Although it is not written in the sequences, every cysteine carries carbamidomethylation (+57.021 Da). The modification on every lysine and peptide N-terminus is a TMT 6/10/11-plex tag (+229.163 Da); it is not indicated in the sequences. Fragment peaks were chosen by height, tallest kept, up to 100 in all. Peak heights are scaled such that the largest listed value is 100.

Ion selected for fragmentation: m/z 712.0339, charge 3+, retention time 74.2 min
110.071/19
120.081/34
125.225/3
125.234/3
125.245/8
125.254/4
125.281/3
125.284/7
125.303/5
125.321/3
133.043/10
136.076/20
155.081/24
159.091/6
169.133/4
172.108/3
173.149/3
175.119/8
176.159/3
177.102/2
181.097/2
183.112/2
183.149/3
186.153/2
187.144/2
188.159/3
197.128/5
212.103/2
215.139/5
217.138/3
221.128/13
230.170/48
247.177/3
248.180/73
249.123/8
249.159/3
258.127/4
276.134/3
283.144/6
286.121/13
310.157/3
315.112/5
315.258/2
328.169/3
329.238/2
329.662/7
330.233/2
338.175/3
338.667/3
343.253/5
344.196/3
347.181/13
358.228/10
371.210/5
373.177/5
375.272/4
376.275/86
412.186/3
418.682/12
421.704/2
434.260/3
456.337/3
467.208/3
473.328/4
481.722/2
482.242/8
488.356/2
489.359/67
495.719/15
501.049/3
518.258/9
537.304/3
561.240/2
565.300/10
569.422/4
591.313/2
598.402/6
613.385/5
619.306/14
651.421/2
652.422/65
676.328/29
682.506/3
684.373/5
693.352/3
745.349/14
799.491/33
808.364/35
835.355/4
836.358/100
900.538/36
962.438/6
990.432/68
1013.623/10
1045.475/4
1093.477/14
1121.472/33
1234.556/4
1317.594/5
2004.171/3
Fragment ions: 376.275 (y(1)), 489.359 (y(2)), 652.422 (y(3)), 799.491 (y(4)), 900.538 (y(5)), 1013.623 (y(6)), 358.228 (b(1)), 518.258 (b(2)), 619.306 (b(3)), 676.328 (b(4)), 836.358 (b(5)), 990.432 (b(7)), 1121.472 (b(8)), 1234.556 (b(9)), 1317.594 (b(10)-H2O), 330.233 (a(1)), 591.313 (a(3)), 808.364 (a(5)), 962.438 (a(7)), 1093.477 (a(8)), 155.081 (int PG), 187.144 (int IT-CO), 197.128 (int IT-H2O), 215.139 (int IT), 221.128 (int TF-CO), 249.123 (int TF), 286.121 (int PGM), 315.112 (int GCP), 412.186 (int TFY), 120.081 (imm. F), 133.043 (imm. C(cam)), 136.076 (imm. Y), 230.170 (whole tag)
Call: QCTGCPGMITFYIK
Estimated confidence: 99%
Alternatives: none
PTMs: only the fixed ones
Formula: C89[13C]8H154N20[15N]2O25S3
Monoisotopic mass: 2133.0827 Da
Intensity explained: 69%
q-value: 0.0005
From protein: Cystathionine gamma-lyase (CTH, A0A8C5CJY6)
Organism: Gadus morhua
Observed mass: 2133.080 Da
Residues the ladder does not order: P6-G7

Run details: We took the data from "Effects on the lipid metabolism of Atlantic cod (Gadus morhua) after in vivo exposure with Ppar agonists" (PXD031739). Origin (species): Gadus morhua. Conditions of this sample: material: liver. Protease used: trypsin. Mass spectrometer: Q Exactive. Fragmentation method: HCD.